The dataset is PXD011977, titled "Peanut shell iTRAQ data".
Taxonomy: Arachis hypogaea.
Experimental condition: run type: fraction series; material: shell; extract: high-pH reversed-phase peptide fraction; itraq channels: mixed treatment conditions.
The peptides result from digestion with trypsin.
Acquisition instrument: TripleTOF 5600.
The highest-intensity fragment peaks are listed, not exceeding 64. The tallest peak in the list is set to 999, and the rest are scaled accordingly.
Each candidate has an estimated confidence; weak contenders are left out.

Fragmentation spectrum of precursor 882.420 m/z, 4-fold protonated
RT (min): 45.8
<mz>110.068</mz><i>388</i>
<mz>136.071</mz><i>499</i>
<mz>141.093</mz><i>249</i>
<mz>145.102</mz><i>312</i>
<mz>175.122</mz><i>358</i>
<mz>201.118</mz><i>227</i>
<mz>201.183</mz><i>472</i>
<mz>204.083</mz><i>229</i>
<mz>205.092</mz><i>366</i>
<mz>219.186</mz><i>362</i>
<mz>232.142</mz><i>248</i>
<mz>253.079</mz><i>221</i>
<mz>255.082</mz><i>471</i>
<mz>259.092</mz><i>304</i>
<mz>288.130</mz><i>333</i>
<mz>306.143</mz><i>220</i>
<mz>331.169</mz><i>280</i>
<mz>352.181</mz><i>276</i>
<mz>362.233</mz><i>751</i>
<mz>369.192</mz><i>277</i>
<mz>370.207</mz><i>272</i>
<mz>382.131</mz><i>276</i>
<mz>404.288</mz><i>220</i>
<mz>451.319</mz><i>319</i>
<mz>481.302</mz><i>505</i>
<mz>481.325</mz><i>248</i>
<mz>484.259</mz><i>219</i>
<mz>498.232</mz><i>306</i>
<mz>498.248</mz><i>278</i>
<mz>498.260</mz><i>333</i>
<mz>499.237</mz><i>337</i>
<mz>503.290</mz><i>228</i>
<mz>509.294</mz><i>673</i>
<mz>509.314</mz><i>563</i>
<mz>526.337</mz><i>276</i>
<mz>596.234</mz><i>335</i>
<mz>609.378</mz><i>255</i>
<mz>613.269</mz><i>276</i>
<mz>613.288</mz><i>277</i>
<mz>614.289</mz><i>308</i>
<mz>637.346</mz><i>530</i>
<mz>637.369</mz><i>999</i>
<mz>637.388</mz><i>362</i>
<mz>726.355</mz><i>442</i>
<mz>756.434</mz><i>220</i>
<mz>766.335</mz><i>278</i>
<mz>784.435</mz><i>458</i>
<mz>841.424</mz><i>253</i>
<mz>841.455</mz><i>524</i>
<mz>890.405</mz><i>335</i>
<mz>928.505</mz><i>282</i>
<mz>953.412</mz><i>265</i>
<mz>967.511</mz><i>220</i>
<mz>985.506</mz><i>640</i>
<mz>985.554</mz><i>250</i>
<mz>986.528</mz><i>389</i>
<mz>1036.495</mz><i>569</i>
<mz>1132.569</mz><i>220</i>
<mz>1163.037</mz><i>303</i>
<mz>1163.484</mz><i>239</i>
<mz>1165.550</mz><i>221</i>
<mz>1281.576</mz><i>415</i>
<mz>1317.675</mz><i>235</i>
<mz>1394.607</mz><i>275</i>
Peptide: [iTRAQ8plex]-GFQFGSGFAGTFLTGSEHNDEFYIDEHGR
ID confidence: 0.99
Also possible: none found
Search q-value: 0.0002 | Observed mass: 3525.651 Da | Order not fixed by the main ion series: S6-G7, A9-L13, T14-E17, N19-D20, F22-Y23, E26-H27
Fragment annotation: y1 = 175.122 | y2 = 232.142 | y4 = 498.248 | y5 = 613.269 | y5 3+ = 205.092 | y6 = 726.355 | y8 = 1036.495 | y9 = 1165.550 | y11 = 1394.607 | y12 2+ = 766.335 | y16 2+ = 953.412 | b1 = 362.233 | b2 = 509.294 | b3 = 637.369 | b4 = 784.435 | b5 = 841.455 | b7 = 985.506 | b8 = 1132.569 | y5-NH3 = 596.234 | b7-H2O = 967.511 | a2 = 481.302 | a3 = 609.378 | a4 = 756.434